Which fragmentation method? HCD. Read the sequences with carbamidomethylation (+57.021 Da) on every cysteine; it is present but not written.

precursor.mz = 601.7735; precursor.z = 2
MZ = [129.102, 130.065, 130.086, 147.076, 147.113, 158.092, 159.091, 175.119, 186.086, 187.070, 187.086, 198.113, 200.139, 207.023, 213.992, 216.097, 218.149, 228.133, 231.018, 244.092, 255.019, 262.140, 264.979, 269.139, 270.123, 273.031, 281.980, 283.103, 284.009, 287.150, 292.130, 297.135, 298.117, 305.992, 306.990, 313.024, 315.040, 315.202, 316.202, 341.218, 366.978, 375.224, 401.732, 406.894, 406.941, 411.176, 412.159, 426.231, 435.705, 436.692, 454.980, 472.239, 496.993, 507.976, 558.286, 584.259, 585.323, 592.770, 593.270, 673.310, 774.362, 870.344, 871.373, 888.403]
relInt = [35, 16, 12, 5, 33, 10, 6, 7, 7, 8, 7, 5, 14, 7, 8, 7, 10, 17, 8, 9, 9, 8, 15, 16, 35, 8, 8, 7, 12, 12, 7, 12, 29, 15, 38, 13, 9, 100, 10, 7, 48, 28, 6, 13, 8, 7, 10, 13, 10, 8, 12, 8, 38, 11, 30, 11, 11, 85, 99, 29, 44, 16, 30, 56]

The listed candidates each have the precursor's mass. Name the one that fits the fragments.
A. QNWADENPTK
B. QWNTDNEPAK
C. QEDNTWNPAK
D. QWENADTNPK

Option B: QWNTDNEPAK.

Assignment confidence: very strong, 99%
Marked peaks: y1-H2O at 129.10; y1-NH3 at 130.09; y1 at 147.11; W immonium at 159.09; y2-H2O at 200.14; int(NT) at 216.10; y2 at 218.15; int(NE) at 244.09; a2 at 287.15; b2-H2O at 297.14; b2-NH3 at 298.12; y3 at 315.20; b3-H2O at 411.18; b3-NH3 at 412.16; y4-H2O at 426.23; y8-H2O++ at 435.71; y5 at 558.29; p-H2O++ at 592.77; p-H2O++ isotope at 593.27; y6 at 673.31; y7 at 774.36; b7-H2O at 870.34; y8-NH3 at 871.37; y8 at 888.40